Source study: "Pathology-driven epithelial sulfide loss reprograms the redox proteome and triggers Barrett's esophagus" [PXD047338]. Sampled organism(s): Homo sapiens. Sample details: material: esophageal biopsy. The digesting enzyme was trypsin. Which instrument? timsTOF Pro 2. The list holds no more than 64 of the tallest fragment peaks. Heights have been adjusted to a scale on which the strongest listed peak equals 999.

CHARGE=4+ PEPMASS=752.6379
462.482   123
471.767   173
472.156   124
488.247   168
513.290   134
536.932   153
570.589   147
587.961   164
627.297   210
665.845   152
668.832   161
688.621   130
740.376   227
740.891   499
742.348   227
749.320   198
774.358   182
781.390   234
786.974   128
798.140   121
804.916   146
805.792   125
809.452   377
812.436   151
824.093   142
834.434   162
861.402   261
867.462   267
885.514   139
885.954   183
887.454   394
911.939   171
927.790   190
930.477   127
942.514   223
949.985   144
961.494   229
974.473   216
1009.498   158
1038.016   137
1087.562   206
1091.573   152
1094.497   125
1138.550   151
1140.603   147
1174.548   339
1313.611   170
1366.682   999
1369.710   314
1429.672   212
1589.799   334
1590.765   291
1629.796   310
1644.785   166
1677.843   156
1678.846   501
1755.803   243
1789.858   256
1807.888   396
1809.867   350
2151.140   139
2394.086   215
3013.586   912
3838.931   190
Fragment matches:
740.376 y14++
781.390 y6
927.790 y26+++
974.473 b9
1009.498 y8
1087.562 b10
1366.682 b26++
1589.799 y15-H2O
1590.765 y15-NH3
1678.846 y16
1789.858 y17-H2O
1807.888 y17
Candidates, best first:
1. LISPESTVM(ox)LLEAQAATGGIIDPHRN(deam)EK, probability 75%